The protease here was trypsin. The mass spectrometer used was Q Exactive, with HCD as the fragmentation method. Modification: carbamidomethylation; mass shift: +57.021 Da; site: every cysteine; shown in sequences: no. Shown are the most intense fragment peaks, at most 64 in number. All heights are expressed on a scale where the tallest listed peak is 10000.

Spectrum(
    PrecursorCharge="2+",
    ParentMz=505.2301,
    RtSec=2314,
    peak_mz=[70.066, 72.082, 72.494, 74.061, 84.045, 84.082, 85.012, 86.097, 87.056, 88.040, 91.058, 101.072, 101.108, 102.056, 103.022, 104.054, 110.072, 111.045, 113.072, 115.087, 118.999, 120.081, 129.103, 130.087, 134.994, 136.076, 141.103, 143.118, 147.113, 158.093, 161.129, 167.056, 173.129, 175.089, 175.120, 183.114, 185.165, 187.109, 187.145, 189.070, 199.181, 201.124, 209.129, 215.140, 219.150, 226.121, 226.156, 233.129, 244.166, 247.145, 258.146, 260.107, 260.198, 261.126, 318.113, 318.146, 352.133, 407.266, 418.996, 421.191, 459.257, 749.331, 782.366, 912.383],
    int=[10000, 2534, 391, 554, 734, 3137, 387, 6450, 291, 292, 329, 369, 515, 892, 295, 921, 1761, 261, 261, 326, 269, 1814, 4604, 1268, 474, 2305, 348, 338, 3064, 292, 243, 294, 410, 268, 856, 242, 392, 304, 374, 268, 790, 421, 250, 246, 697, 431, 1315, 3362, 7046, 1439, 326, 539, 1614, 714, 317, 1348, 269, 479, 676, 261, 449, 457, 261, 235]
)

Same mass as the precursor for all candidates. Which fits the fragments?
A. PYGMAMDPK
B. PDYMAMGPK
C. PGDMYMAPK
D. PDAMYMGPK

A, i.e. PYGMAMDPK.

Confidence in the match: probable
Fragment assignments: 70.066 (immonium P) | 84.082 (immonium K-NH3) | 88.040 (immonium D) | 101.108 (immonium K) | 104.054 (immonium M) | 129.103 (y1-H2O) | 130.087 (y1-NH3) | 136.076 (immonium Y) | 147.113 (y1) | 189.070 (GM internal) | 226.156 (y2-H2O) | 233.129 (a2) | 244.166 (y2) | 260.107 (GMA internal) | 261.126 (b2) | 318.113 (AMD internal) | 318.146 (b3) | 352.133 (YGM internal) | 749.331 (y7) | 912.383 (y8)